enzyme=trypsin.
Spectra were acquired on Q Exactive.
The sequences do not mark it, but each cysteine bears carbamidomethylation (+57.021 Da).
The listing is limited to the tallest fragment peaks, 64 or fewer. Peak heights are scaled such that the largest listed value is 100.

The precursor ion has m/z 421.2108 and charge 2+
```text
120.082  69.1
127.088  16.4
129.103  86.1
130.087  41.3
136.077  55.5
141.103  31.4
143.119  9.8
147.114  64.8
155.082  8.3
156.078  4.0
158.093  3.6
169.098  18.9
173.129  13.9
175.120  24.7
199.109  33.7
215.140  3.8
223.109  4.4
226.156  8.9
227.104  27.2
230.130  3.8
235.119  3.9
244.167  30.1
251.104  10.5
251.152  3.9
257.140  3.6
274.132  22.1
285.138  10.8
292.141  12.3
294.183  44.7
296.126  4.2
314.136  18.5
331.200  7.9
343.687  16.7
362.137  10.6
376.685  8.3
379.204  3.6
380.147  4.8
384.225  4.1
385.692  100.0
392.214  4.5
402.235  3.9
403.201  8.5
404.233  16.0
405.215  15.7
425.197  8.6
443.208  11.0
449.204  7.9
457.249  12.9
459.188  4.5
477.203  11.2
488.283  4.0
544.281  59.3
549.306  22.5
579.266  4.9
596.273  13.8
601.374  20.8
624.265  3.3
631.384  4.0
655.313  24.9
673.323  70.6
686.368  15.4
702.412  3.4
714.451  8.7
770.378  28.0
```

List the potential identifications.
  APESYFK (almost certain, 99%)

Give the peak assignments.
120.082 -> F immonium | 129.103 -> y1-H2O | 130.087 -> y1-NH3 | 136.077 -> Y immonium | 141.103 -> a2 | 147.114 -> y1 | 169.098 -> b2 | 199.109 -> int. PE-CO | 223.109 -> int. SY-CO | 227.104 -> int. PE | 251.104 -> int. SY | 294.183 -> y2 | 296.126 -> int. PES-H2O | 314.136 -> int. PES | 362.137 -> int. ESY-H2O | 376.685 -> y6-H2O²⁺ | 380.147 -> int. ESY | 385.692 -> y6²⁺ | 457.249 -> y3 | 477.203 -> int. PESY | 544.281 -> y4 | 655.313 -> y5-H2O | 673.323 -> y5 | 770.378 -> y6